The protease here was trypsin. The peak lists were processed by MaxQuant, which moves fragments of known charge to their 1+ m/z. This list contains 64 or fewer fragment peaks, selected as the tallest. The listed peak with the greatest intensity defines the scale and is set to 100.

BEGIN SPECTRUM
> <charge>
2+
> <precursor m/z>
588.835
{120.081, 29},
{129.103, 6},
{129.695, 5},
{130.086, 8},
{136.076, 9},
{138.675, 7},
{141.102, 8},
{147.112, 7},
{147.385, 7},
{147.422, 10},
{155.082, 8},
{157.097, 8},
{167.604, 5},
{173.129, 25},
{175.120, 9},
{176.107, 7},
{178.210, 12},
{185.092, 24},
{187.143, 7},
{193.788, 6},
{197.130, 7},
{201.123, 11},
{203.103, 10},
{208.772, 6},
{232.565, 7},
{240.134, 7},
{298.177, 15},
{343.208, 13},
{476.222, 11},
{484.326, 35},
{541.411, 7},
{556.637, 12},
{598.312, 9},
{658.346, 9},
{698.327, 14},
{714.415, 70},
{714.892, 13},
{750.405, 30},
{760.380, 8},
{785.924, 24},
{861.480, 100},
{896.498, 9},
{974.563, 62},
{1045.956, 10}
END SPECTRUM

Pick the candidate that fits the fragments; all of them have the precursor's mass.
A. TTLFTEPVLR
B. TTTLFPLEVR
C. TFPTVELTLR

A, sequence TTLFTEPVLR. Matched b and y ions: 6 for A, 3 for B and 1 for C.

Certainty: almost certain
Fragment ions:
861.480	y7
714.415	y6
974.563	y8
484.326	y4
120.081	immonium F
185.092	b2-H2O
298.177	b3-H2O
203.103	b2
175.120	y1
197.130	int PV